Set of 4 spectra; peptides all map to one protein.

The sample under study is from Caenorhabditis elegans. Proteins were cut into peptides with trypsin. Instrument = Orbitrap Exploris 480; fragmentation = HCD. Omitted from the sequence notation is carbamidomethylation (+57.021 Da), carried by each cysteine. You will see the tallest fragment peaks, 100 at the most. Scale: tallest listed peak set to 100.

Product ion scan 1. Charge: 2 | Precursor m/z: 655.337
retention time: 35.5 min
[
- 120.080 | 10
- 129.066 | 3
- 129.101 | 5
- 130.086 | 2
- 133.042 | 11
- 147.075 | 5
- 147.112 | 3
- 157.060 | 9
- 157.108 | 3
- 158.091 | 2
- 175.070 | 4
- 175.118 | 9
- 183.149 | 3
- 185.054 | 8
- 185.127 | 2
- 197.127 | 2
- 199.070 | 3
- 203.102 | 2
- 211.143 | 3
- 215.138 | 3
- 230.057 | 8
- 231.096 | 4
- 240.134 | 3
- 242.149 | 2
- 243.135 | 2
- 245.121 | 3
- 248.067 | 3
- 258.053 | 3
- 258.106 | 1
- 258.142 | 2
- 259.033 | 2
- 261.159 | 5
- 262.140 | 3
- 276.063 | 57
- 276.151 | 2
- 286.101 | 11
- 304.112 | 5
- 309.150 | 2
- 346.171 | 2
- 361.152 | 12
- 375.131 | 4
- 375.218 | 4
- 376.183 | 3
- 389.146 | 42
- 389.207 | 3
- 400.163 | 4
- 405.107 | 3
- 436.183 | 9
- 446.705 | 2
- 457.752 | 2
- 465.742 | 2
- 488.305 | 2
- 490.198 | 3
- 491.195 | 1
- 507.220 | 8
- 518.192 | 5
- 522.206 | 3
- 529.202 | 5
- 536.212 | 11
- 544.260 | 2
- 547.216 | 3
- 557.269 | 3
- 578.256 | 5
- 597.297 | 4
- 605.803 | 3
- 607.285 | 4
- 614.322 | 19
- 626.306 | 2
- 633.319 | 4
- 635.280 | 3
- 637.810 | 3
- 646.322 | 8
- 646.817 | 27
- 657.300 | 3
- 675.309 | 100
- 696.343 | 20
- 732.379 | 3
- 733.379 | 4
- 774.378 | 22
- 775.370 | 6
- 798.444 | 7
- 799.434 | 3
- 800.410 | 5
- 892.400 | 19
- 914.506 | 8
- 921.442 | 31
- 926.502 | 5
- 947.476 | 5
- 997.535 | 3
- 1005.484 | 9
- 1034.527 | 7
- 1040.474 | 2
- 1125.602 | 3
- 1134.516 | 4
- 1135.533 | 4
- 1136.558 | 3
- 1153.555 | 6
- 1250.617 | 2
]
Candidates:
1. RLATGDWFTSR: 0.99
Fragment ions:
mz,ion
120.08,Imm-F
157.11,y1-H2O
158.09,y1-NH3
175.12,y1
245.12,y2-NH3
346.17,y3-NH3
597.30,b6-NH3
614.32,b6
646.32,precursor-H2O^2
646.82,precursor-NH3^2
696.34,y5
947.48,b8
1040.47,y9
1153.56,y10

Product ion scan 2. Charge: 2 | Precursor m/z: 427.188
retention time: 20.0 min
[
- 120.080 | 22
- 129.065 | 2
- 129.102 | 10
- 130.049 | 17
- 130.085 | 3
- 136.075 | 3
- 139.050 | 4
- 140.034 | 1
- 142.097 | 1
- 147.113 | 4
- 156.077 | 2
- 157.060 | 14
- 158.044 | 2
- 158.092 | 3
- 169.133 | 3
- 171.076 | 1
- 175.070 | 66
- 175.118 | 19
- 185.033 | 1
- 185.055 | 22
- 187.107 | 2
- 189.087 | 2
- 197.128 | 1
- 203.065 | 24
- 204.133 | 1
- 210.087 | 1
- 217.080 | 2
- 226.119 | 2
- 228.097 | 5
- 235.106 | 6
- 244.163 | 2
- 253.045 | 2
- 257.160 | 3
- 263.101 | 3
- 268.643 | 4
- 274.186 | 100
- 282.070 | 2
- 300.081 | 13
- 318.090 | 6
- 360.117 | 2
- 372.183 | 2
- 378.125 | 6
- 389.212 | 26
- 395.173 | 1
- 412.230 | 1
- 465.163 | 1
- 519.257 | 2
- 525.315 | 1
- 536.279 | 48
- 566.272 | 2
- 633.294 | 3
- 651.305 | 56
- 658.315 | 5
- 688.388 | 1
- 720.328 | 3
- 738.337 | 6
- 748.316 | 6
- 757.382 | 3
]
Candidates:
1. DSDFDVR: 0.99
Fragment ions:
mz,ion
120.08,Imm-F
158.09,y1-NH3
175.07,a2
175.12,y1
185.06,b2-H2O
203.07,b2
235.11,DF-CO internal
257.16,y2-NH3
263.10,DF internal
268.64,y4^2
274.19,y2
300.08,b3-H2O
318.09,b3
372.18,y3-NH3
378.13,DFD internal
389.21,y3
465.16,b4
519.26,y4-NH3
536.28,y4
633.29,y5-H2O
651.31,y5
720.33,y6-H2O
738.34,y6

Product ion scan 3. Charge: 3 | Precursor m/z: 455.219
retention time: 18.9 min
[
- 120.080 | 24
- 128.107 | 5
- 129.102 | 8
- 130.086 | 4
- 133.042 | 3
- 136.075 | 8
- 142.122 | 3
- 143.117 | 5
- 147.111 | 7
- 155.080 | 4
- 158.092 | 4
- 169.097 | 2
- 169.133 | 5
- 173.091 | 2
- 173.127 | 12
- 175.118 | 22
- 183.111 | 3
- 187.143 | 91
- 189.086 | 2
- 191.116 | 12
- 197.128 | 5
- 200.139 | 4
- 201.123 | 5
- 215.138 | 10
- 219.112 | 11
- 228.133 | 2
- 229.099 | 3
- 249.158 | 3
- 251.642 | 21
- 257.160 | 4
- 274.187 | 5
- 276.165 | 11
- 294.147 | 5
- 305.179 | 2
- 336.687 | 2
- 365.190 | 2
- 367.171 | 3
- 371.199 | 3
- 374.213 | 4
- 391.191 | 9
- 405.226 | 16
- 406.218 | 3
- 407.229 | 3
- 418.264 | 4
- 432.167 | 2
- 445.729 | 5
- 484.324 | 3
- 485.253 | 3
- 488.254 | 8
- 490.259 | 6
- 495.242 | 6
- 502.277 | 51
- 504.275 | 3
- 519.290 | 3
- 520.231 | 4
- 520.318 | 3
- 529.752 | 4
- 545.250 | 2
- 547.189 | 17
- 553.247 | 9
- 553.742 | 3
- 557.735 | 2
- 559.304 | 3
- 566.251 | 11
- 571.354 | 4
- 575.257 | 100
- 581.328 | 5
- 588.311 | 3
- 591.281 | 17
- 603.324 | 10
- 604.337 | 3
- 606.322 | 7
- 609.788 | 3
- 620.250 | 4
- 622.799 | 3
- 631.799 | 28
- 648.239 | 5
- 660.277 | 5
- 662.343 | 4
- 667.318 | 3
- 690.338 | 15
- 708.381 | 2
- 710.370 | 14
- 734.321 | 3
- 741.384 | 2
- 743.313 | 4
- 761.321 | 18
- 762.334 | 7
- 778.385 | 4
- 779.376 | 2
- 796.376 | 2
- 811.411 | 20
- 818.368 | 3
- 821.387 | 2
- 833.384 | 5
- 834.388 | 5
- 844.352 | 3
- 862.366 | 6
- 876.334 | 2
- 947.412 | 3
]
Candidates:
1. TLCRDDTPMVR: 0.99
Fragment ions:
mz,ion
133.04,Imm-C(cam)
158.09,y1-NH3
175.12,y1
187.14,a2
197.13,b2-H2O
215.14,b2
229.10,PM internal
251.64,y4^2
257.16,y2-NH3
274.19,y2
405.23,y3
432.17,CRD internal
485.25,y4-NH3
495.24,y8^2
502.28,y4
545.25,LCRD internal
547.19,CRDD internal
566.25,y9-H2O^2
575.26,y9^2
603.32,y5
622.80,y10-H2O^2
631.80,y10^2
743.31,b6-H2O
761.32,b6
833.38,y7
844.35,b7-H2O
862.37,b7

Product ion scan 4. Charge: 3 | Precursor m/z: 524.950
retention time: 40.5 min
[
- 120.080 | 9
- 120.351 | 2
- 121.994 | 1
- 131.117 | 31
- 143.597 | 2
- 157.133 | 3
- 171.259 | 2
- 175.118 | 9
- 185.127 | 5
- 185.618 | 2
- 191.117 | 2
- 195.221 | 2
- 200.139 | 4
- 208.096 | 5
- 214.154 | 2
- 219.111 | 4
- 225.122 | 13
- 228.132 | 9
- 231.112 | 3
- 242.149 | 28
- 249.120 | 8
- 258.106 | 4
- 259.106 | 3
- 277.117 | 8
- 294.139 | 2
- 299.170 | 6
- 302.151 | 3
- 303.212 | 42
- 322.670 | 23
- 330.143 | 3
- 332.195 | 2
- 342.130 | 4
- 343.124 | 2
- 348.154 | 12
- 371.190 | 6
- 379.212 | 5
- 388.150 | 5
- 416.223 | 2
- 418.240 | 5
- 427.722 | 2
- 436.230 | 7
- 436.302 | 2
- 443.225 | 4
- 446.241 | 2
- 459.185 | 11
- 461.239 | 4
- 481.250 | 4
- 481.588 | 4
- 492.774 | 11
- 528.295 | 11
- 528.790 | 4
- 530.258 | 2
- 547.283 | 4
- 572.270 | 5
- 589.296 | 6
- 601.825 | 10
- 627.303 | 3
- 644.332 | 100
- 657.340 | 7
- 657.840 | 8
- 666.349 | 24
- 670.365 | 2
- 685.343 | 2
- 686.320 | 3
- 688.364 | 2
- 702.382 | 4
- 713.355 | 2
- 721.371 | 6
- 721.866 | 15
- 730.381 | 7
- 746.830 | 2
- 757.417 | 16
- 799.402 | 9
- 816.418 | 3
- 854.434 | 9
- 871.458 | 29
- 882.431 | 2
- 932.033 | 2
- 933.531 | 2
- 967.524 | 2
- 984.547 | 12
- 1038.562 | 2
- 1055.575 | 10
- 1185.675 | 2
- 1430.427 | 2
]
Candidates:
1. LQEFALNLPEDKR: 0.99
Fragment ions:
mz,ion
120.08,Imm-F
143.60,y2-NH3^2
157.13,AL-CO internal
175.12,y1
185.13,AL internal
191.12,FA-CO internal
200.14,LN-CO internal
214.15,a2
219.11,FA internal
225.12,b2-NH3
228.13,LN internal
242.15,b2
249.12,EF-CO internal
258.11,QE internal
259.11,EF-H2O internal
277.12,EF internal
299.17,ALN internal
303.21,y2
322.67,y5^2
330.14,EFA-H2O internal
332.20,FAL internal
342.13,PED internal
348.15,EFA internal
371.19,b3
379.21,y6^2
418.24,y3
427.72,y7-NH3^2
436.23,y7^2
446.24,FALN internal
461.24,EFAL internal
492.77,y8^2
528.30,y9^2
530.26,y4-NH3
547.28,y4
572.27,b5-NH3
589.30,b5
601.83,y10^2
627.30,y5-NH3
644.33,y5
657.34,y11-H2O^2
657.84,y11-NH3^2
666.35,y11^2
702.38,b6
721.37,y12-H2O^2
721.87,y12-NH3^2
730.38,y12^2
757.42,y6
799.40,b7-NH3
816.42,b7
854.43,y7-NH3
871.46,y7
967.52,y8-NH3
984.55,y8
1038.56,y9-NH3
1055.58,y9

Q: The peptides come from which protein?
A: Probable serine/threonine-protein phosphatase PP2A regulatory subunit (paa-1, Q09543).

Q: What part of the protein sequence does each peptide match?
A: RLATGDWFTSR (136-146), TLCRDDTPMVR (174-184), LQEFALNLPEDKR (308-320), DSDFDVR (572-578).

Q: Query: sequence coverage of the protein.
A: 42 of the 590 residues, or 7%.